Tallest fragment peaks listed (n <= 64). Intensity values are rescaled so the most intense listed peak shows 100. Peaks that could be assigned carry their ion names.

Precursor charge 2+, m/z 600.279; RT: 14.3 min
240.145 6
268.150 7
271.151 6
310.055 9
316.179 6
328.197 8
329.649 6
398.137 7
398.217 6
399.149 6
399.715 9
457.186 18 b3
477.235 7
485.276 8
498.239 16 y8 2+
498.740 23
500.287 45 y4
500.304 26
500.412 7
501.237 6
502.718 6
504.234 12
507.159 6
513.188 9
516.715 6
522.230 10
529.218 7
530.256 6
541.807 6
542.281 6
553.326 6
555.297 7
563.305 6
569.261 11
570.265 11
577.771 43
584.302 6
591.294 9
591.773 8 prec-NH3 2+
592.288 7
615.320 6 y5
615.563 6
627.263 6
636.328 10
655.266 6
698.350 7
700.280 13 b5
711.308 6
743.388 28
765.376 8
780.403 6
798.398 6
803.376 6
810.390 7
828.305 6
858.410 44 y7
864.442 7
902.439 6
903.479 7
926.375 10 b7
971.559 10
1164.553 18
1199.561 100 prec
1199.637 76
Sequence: [Carbamidomethyl]-FHDQDPEVR - 80%
Precursor neutral mass: 1198.543 Da

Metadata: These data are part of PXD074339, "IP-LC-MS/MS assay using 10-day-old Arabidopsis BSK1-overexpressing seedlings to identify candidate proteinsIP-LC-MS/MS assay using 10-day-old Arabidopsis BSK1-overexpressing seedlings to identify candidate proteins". The origin of the sample is Arabidopsis thaliana. Conditions of this sample: material: seedlings; time: 10 days; extract: anti-GFP immunoprecipitation. Protease used: trypsin. Note that the data were acquired on timsTOF Pro with CID fragmentation.